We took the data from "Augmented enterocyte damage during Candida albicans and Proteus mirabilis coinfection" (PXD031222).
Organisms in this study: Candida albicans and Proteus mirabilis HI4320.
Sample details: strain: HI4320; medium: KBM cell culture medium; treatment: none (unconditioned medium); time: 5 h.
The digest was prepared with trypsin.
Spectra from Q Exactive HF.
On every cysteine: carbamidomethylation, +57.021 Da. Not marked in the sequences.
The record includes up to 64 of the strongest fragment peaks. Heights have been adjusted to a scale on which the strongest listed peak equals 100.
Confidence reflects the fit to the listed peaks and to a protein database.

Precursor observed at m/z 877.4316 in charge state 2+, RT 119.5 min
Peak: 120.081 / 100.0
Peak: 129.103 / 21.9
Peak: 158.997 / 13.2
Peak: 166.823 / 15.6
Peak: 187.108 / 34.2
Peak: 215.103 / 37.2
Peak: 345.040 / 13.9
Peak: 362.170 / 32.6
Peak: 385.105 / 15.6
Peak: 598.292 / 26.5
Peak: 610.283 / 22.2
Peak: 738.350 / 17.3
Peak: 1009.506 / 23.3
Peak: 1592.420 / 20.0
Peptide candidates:
1. DVFVHFSAIQSDNFK (confidence 90%)
Chemical formula: C81H116N20O24; Calculated monoisotopic mass: 1752.8471 Da; Matched intensity: 80%; Cleavages seen: 6 of 14; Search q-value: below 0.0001; Protein's organism: Proteus mirabilis; Neutral mass: 1752.849 Da
Interpreted peaks: imm. F (120.081), y1-H2O (129.103), a2 (187.108), b2 (215.103), b3 (362.170), b5 (598.292), y5 (610.283), y6 (738.350), y9 (1009.506)